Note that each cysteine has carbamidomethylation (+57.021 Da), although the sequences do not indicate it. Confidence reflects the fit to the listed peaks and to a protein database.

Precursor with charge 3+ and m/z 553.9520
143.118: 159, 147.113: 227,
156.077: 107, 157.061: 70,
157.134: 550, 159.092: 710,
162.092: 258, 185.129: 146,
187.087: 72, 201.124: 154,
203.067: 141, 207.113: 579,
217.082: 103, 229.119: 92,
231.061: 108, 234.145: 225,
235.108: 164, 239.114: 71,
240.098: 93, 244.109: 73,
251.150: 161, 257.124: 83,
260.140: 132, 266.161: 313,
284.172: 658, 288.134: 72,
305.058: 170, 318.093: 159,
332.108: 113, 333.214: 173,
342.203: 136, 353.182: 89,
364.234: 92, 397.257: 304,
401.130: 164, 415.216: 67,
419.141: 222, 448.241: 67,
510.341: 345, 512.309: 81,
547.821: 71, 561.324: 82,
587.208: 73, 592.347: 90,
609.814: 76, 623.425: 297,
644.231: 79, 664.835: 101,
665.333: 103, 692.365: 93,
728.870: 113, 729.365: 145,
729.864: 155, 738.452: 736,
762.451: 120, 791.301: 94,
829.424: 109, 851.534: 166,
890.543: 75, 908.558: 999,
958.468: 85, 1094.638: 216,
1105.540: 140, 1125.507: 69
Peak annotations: y8+ at 908.558, y6+ at 738.452, imm. W at 159.092, y2+ at 284.172, a2+ at 207.113, y4+ at 510.341, y2-H2O+ at 266.161, y3+ at 397.257, y5+ at 623.425, y1+ at 147.113, int(SDDT) at 419.141, y9+ at 1094.638, y7+ at 851.534, b2+ at 235.108, int(LH) at 251.150, int(SDD) at 318.093, int(ID-CO) at 201.124, int(SD) at 203.067, int(IDI) at 342.203, int(TW-CO) at 260.140, int(DDT) at 332.108, int(DD) at 231.061, int(DT) at 217.082, b7-H2O+ at 791.301, int(ID) at 229.119, int(LLH) at 364.234, y8-H2O+ at 890.543, int(WG) at 244.109, int(TW) at 288.134, y9++ at 547.821
Top candidate: FSDDTWGIDILLHK - secure, 99%
Modified residues: none; Molecular formula: C77H114N18O23; Precursor error: +2.3 ppm; Explained intensity: 64%; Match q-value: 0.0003; Protein match: Serine protease inhibitor A3M (Serpina3m, Q03734); Protein's organism: Mus musculus; Cleavage: one end was not made by the enzyme

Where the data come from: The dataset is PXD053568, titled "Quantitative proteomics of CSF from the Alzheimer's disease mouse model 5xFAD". Sample: Mus musculus. Protease: trypsin. Note that the data were acquired on Q Exactive HF with HCD fragmentation.